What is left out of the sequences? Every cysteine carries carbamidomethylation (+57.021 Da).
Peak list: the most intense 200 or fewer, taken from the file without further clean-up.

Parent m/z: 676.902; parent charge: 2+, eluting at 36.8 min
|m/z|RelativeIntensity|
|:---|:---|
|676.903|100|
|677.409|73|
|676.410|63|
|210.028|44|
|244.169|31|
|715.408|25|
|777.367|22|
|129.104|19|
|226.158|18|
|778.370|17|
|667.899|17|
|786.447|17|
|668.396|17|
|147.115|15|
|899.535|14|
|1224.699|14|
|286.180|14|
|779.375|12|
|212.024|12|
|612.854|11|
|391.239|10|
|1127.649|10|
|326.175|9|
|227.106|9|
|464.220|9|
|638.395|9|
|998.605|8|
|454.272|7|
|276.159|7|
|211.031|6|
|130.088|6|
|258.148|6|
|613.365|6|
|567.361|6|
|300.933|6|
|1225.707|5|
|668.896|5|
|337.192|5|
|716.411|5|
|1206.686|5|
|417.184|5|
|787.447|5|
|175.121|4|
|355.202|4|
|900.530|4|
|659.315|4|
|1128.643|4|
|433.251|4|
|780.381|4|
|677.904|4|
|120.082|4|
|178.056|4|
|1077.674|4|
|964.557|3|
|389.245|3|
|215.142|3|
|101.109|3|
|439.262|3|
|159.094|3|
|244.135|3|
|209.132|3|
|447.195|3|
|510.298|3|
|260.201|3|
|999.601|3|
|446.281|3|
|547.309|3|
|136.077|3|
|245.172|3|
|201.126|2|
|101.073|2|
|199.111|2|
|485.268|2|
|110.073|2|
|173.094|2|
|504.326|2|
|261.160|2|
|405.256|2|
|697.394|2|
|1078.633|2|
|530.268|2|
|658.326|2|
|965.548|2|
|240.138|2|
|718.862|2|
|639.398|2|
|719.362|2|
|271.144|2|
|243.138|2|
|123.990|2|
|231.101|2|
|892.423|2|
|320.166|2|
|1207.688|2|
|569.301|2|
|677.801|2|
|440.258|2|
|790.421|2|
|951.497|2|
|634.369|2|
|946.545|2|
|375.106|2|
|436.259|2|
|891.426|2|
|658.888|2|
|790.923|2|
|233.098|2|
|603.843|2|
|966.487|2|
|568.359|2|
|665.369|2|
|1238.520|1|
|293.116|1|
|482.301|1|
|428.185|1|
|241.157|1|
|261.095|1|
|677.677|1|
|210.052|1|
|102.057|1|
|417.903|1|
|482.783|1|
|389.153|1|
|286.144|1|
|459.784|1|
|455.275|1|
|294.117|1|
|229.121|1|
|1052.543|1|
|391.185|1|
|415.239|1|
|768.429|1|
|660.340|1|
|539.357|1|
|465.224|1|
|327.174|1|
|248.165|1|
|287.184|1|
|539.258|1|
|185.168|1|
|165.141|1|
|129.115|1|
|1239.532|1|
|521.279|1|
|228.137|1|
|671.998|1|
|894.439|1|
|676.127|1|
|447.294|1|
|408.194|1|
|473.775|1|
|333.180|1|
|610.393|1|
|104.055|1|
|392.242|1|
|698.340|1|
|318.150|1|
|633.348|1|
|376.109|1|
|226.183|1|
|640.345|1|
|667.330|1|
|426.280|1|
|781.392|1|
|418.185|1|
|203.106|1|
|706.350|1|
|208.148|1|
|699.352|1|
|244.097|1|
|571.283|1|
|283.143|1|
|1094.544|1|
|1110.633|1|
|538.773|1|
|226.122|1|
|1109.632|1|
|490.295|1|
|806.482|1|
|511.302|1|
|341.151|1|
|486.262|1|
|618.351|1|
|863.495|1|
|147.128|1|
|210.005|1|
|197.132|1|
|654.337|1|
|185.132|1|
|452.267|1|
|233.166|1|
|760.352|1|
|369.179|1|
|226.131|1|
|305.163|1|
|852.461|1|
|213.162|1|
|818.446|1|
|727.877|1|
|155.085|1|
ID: KPEVLAPAGTLEK, high
Calculated mass: 1351.7711 Da | Intensity explained: 54% | Bonds covered: 12 of 12 | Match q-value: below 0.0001 | Observed mass: 1351.789 Da
Ions assigned: a1 at 101.109; E immonium at 102.057; y1-H2O at 129.104; y1-NH3 at 130.088; y1 at 147.115; internal-LA at 185.132; internal-VL-CO at 185.168; internal-TL-H2O at 197.132; internal-PE-CO at 199.111; internal-EV-CO at 201.126; b2-H2O at 208.148; b2-NH3 at 209.132; internal-VL at 213.162; internal-TL at 215.142; internal-PAG at 226.122; b2 at 226.158; internal-PE at 227.106; internal-EV at 229.121; internal-APA at 240.138; internal-LE at 243.138; y2-H2O at 258.148; y2 at 276.159; internal-PEV at 326.175; b3-H2O at 337.192; b3 at 355.202; y3 at 389.245; a4 at 426.280; b4-H2O at 436.259; internal-PEVL at 439.262; internal-PAGTL at 440.258; b4 at 454.272; b4+i at 455.275; b10-H2O(2+) at 473.775; b10(2+) at 482.783; y4 at 490.295; internal-PEVLA at 510.298; internal-PEVLA+i at 511.302; b5 at 567.361; internal-PAGTLE at 569.301; b12(2+) at 603.843; y12(2+) at 612.854; y6 at 618.351; b6 at 638.395; b6+i at 639.398; prec-H2O(2+) at 667.899; prec-H2O(2+)+i at 668.396; prec-H2O(2+)+2i at 668.896; prec(2+) at 676.903; prec(2+)+i at 677.409; y7-H2O at 697.394; y7 at 715.408; y7+i at 716.411; y8-H2O at 768.429; y8 at 786.447; y8+i at 787.447; b8 at 806.482; y9 at 899.535; b10-H2O at 946.545; b10 at 964.557; y10 at 998.605; y10+i at 999.601; y11-H2O at 1109.632; y11-H2O+i at 1110.633; y11 at 1127.649; y11+i at 1128.643; b12 at 1206.686; b12+i at 1207.688; y12 at 1224.699; y12+i at 1225.707

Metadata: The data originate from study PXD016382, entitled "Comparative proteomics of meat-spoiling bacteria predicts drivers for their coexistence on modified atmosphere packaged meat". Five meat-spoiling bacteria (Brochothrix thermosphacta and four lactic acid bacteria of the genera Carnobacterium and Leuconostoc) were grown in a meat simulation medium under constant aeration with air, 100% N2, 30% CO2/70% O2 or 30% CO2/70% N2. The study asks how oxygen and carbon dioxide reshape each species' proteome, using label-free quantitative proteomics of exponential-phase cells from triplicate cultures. Sample details: material: bacterial cells; medium: meat simulation medium; time: exponential growth phase. The digesting enzyme was trypsin. Tandem mass spectra were obtained on Q Exactive HF-X by means of HCD fragmentation.